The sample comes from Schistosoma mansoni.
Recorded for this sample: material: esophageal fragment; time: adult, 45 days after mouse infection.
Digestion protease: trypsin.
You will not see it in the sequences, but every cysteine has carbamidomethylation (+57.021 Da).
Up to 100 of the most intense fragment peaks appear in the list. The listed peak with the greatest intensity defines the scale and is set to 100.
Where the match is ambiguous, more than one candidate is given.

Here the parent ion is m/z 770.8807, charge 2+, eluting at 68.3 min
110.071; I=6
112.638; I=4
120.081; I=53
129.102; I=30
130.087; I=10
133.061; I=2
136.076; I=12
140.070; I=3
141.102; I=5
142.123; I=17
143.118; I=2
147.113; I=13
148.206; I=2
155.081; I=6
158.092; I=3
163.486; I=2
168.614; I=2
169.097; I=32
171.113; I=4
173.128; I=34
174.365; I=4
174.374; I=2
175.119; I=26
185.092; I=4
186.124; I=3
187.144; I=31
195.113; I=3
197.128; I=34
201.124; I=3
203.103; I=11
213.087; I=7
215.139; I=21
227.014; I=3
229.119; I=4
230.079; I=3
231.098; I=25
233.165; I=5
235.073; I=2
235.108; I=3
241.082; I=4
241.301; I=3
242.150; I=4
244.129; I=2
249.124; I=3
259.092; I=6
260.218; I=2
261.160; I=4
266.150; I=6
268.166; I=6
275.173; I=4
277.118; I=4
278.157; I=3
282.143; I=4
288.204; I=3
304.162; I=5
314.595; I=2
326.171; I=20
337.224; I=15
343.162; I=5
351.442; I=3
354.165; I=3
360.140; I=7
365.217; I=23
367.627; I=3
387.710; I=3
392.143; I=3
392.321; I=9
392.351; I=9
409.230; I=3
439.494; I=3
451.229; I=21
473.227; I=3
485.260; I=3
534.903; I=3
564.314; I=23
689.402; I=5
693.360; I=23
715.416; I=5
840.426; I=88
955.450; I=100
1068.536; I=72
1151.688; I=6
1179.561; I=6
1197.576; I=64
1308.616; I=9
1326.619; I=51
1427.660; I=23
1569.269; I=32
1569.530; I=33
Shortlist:
  ITEELDFEIFER - confident, 99%
Modifications: none; Theoretical neutral mass: 1539.7457 Da; Explained intensity: 65%; Bonds covered: 11 of 11; Measured neutral mass: 1539.747 Da
Peak assignments: 175.119 is y1, 304.162 is y2, 451.229 is y3, 564.314 is y4, 693.360 is y5, 840.426 is y6, 955.450 is y7, 1068.536 is y8, 1197.576 is y9, 1326.619 is y10, 1427.660 is y11, 215.139 is b2, 473.227 is b4, 158.092 is y1-NH3, 1179.561 is y9-H2O, 1308.616 is y10-H2O, 197.128 is b2-H2O, 326.171 is b3-H2O, 187.144 is a2, 201.124 is int. LD-CO, 203.103 is int. TE-CO, 213.087 is int. TE-H2O, 229.119 is int. LD, 231.098 is int. TE, 233.165 is int. IF-CO, 241.082 is int. EE-H2O, 249.124 is int. FE-CO, 259.092 is int. EE, 261.160 is int. IF, 277.118 is int. FE, 360.140 is int. TEE, 392.143 is int. DFE, 120.081 is imm(F)